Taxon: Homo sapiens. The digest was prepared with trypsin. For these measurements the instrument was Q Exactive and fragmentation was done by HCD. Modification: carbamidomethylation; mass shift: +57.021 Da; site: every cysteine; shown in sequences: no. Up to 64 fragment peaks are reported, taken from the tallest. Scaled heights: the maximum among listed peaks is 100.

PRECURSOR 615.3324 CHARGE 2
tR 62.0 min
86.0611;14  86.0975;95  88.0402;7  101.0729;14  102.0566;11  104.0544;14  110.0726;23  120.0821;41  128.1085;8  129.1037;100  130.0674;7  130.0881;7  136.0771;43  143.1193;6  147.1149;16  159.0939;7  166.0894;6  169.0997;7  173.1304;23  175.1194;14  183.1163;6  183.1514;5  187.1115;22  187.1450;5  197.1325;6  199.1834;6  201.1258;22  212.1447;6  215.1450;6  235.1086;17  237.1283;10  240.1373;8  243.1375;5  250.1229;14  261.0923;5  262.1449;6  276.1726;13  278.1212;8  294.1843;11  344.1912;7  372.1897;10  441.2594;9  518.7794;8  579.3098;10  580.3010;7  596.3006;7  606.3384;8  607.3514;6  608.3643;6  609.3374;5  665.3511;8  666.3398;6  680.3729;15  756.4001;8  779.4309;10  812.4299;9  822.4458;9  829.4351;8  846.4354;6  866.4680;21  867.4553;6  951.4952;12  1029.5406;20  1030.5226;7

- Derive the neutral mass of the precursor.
  1228.650 Da [(m/z − 1.00728) × 2].

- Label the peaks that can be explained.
  147.1149	y1
262.1449	y2
579.3098	y5
680.3729	y6
779.4309	y7
866.4680	y8
1029.5406	y9
201.1258	b2
129.1037	y1-H2O
130.0881	y1-NH3
183.1163	b2-H2O
173.1304	a2
606.3384	precursor-H2O++
86.0975	imm(L/I)
88.0402	imm(D)
120.0821	imm(F)
136.0771	imm(Y)

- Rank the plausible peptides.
  1. VTYSVTGFLDK 0.99